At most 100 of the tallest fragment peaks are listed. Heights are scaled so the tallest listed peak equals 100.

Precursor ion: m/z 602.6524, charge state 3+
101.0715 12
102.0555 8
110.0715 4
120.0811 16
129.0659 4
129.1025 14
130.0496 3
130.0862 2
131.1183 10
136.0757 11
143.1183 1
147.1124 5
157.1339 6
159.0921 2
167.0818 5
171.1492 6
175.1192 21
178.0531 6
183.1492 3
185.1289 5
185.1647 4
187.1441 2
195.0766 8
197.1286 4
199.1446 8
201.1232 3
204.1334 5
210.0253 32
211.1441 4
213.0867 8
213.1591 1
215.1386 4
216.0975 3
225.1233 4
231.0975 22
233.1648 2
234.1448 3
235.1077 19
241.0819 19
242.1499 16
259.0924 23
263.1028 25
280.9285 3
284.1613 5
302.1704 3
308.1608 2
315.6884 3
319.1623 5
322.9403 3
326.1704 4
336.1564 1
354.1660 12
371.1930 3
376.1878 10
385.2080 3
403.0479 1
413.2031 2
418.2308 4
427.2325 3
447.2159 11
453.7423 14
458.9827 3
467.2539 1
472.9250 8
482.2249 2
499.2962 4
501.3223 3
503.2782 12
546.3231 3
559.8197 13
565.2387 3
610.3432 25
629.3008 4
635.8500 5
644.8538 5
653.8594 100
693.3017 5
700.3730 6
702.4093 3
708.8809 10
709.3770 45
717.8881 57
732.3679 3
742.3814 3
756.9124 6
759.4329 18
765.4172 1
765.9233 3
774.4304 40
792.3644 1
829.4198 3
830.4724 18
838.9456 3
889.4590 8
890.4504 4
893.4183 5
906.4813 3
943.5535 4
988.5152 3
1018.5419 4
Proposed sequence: EELQSTLVFEEIGRR (99%)
Mods: none | Elemental formula: C78H128N22O27 | Calculated mass: 1804.9319 Da | Explained intensity: 60% | Backbone bonds with an ion: 11 of 14 | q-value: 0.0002 | Protein's organism: Felis catus | Neutral mass: 1804.935 Da | Order not fixed by the main ion series: F9-E10, I12-R14
Assignments: 175.12 y1 +R, 501.32 y4 +IGR, 315.69 y5^2 +E, 906.48 y7 +FE, 453.74 y7^2, 503.28 y8^2 +V, 559.82 y9^2 +L, 610.34 y10^2 +T, 653.86 y11^2 +S, 717.89 y12^2 +Q, 774.43 y13^2 +L, 838.95 y14^2 +E, 259.09 b2 +EE, 742.38 y6-17, 889.46 y7-17, 988.52 y8-17, 644.85 y11-18^2, 708.88 y12-18^2, 709.38 y12-17^2, 765.92 y13-17^2, 241.08 b2-18, 354.17 b3-18, 482.22 b4-18, 102.06 a1, 231.10 a2, 185.16 int. LV-28, 187.14 int. TL-28, 197.13 int. TL-18, 213.16 int. LV, 215.14 int. TL, 216.10 int. QS, 242.15 int. LQ, 284.16 int. STL-18, 302.17 int. STL, 371.19 int. ELQ, 376.19 int. VFE, 101.07 imm(Q), 120.08 imm(F)

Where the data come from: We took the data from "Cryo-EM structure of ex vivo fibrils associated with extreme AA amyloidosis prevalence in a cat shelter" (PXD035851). Sample organism: Felis catus. The sample: strain: domestic short hair; material: kidney; health: AA amyloidosis with renal failure; setting: animal shelter. Cleavage enzyme: trypsin. Spectra were recorded on Q Exactive using HCD fragmentation.